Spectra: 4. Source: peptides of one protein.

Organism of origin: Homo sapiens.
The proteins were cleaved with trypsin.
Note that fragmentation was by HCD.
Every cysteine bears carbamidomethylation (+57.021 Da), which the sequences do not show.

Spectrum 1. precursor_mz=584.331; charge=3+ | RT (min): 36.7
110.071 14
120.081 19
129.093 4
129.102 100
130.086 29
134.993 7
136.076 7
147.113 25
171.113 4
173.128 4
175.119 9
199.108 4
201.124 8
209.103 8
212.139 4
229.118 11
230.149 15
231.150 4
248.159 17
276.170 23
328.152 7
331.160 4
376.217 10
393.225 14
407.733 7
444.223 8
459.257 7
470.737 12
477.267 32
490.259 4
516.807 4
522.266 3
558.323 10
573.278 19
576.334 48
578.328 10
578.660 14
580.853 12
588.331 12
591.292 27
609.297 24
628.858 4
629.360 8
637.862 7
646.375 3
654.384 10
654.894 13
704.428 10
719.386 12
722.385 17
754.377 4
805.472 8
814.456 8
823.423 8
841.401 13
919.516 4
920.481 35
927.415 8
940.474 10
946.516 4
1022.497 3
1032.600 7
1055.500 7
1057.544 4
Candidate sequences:
1) (pyro)-QGFKFKLNTKVTGATK (confidence 99%)
Annotated peaks: 120.08 = imm(F); 129.10 = y1-18; 130.09 = y1-17; 147.11 = y1; 173.13 = int VT-28; 201.12 = int VT; 230.15 = y2-18; 248.16 = y2; 276.17 = int FK; 331.16 = int TGAT; 376.22 = y4; 407.73 = b7-18(2+); 444.22 = b4; 459.26 = y5-18; 477.27 = y5; 516.81 = y10(2+); 558.32 = y6-18; 573.28 = b5-18; 576.33 = y6; 578.33 = prec-18(3+); 578.66 = prec-17(3+); 580.85 = y11(2+); 588.33 = b10(2+); 591.29 = b5; 628.86 = b11-18(2+); 637.86 = b11(2+); 654.38 = y12(2+); 704.43 = y7; 719.39 = b6; 805.47 = y8; 814.46 = b7-18; 919.52 = y9; 946.52 = b8; 1032.60 = y10

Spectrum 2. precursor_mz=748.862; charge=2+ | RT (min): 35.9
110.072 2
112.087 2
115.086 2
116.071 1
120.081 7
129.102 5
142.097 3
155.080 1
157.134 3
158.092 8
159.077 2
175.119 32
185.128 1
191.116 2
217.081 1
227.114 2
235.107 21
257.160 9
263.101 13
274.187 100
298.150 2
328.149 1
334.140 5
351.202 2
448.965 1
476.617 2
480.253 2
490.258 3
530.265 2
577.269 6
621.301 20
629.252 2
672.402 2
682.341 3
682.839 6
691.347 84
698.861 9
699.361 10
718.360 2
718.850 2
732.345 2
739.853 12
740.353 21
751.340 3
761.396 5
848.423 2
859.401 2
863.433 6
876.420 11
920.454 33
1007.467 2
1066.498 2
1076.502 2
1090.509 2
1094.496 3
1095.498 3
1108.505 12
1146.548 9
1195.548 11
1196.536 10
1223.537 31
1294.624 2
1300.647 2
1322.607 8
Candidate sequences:
1) DFASRGIEMSEVR (confidence 99%)
Annotated peaks: 112.09 = imm(R-17); 120.08 = imm(F); 158.09 = y1-17; 159.08 = int AS; 175.12 = y1; 217.08 = int SE; 235.11 = a2; 257.16 = y2-17; 263.10 = b2; 274.19 = y2; 334.14 = b3; 490.26 = y4; 530.27 = y9-17(2+); 577.27 = b5; 621.30 = y5; 682.34 = y12-18(2+); 682.84 = y12-17(2+); 691.35 = y12(2+); 732.35 = y6-18; 739.85 = prec-18(2+); 740.35 = prec-17(2+); 848.42 = a8; 859.40 = b8-17; 863.43 = y7; 876.42 = b8; 920.45 = y8; 1007.47 = b9; 1066.50 = a10; 1076.50 = b10-18; 1094.50 = b10; 1095.50 = b10+i; 1146.55 = y10-17; 1195.55 = a11; 1223.54 = b11; 1322.61 = b12

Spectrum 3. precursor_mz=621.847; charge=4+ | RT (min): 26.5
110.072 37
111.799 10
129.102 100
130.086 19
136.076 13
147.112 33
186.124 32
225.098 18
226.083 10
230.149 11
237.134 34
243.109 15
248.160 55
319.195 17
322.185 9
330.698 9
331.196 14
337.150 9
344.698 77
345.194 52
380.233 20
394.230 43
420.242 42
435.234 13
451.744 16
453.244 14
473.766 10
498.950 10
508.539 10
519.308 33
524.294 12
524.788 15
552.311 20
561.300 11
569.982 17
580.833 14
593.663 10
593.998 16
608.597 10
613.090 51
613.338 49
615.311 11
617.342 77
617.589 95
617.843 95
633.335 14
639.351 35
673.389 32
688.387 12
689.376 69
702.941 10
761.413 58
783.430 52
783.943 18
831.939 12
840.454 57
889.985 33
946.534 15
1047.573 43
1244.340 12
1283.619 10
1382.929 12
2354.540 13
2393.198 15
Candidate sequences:
1) QNKVVHVNGYGKITGKNQVTATK (confidence 99%)
Annotated peaks: 110.07 = imm(H); 129.10 = y1-18; 130.09 = y1-17; 136.08 = imm(Y); 147.11 = y1; 186.12 = int GK; 225.10 = b2-18; 226.08 = b2-17; 230.15 = y2-18; 237.13 = int VH; 243.11 = b2; 248.16 = y2; 319.20 = y3; 344.70 = b6-18(2+); 345.19 = b6-17(2+); 394.23 = b7-18(2+); 420.24 = y4; 451.74 = b8-17(2+); 453.24 = b4-17; 473.77 = y9(2+); 519.31 = y5; 524.29 = y10(2+); 552.31 = b5-17; 561.30 = b10-18(2+); 580.83 = y11(2+); 593.66 = y17(3+); 594.00 = y17(3+)+i; 613.34 = b17(3+); 617.34 = prec-18(4+); 617.59 = prec-17(4+); 617.84 = prec-17(4+)+i; 639.35 = y18(3+); 673.39 = y13(2+); 688.39 = b6-18; 689.38 = b6-17; 761.41 = y7; 783.43 = y15(2+); 831.94 = y16-17(2+); 840.45 = y16(2+); 889.99 = y17(2+); 946.53 = y9; 1047.57 = y10

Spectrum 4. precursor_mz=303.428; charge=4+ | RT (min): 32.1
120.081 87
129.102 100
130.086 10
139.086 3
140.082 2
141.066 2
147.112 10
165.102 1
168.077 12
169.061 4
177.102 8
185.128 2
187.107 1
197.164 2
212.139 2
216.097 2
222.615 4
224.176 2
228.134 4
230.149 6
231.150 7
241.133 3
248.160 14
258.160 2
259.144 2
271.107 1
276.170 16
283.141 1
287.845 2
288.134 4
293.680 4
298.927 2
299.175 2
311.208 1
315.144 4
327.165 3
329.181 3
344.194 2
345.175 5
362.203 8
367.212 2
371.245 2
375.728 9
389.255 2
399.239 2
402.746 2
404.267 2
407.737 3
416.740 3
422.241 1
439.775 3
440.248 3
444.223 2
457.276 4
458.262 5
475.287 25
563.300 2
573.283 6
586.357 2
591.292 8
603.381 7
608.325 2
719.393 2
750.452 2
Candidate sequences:
1) QGFKFKLNTK (confidence 99%)
Annotated peaks: 120.08 = imm(F); 129.10 = y1-18; 130.09 = y1-17; 147.11 = y1; 168.08 = b2-18; 169.06 = b2-17; 216.10 = int NT; 222.62 = b4-17(2+); 228.13 = int LN; 230.15 = y2-18; 248.16 = y2; 276.17 = int FK; 293.68 = y5-17(2+); 298.93 = prec-18(4+); 299.18 = prec-17(4+); 315.14 = b3-18; 329.18 = int LNT; 344.19 = y3-18; 345.18 = y3-17; 362.20 = y3; 367.21 = y6-17(2+); 375.73 = y6(2+); 389.26 = int FKL; 404.27 = int KFK; 416.74 = b7-17(2+); 439.78 = y7(2+); 444.22 = b4-17; 457.28 = y4-18; 458.26 = y4-17; 475.29 = y4; 586.36 = y5-17; 591.29 = b5-17; 603.38 = y5; 750.45 = y6

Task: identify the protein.
Dihydrolipoyl dehydrogenase, mitochondrial (DLD, P09622).

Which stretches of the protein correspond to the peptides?
DFASRGIEMSEVR (105-117), QNKVVHVNGYGKITGKNQVTATK (144-166), QGFKFKLNTK (268-277), QGFKFKLNTKVTGATK (268-283).

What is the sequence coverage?
Coverage = 52/509 residues = 10%.